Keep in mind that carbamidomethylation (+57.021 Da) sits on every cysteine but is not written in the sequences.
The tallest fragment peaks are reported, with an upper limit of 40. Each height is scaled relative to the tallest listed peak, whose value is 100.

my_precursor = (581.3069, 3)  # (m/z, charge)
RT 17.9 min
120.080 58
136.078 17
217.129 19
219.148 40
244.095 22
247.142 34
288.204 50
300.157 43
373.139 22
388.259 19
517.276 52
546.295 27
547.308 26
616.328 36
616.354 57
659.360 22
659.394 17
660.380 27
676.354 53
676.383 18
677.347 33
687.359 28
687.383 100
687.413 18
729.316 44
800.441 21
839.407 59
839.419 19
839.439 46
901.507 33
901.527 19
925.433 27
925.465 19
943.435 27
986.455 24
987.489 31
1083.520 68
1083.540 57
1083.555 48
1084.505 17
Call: VFIGEIPFYCQGLAK
ID confidence: 90%
Modified residues: only the fixed ones; Formula: C83H124N18O21S; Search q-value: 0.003; Neutral mass: 1740.899 Da
Peak assignments: y9 (1083.520) | y7 (839.407) | immonium F (120.080) | y6 (676.354) | internal IGE (300.157) | a2 (219.148) | b2 (247.142) | b5 (546.295) | y4 (388.259) | immonium Y (136.078)
Likely co-fragmented peptide: DQEINELTIAVNDLR, charge 3, m/z 581.64; its peaks: b2 (244.095) | y2 (288.204) | b3 (373.139) | y4 (517.276) | y6 (687.383) | y8 (901.507) | b8 (943.435)

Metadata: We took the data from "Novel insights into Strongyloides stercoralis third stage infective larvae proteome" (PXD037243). The sample comes from Strongyloides stercoralis. The study characterises the proteome of Strongyloides stercoralis infective third-stage larvae (iL3) cultured from the stool of an infected person. Identified proteins were annotated by GO and InterPro terms and screened for low homology and predicted B-cell epitopes to propose serodiagnostic candidates. There is no comparison between conditions. Sample details: material: infective third-stage larvae (iL3); time: 3 days agar plate culture; extract: RapiGest SF in TEAB lysate, tryptic digest. Proteins were digested with trypsin. Instrument of acquisition: TripleTOF 5600.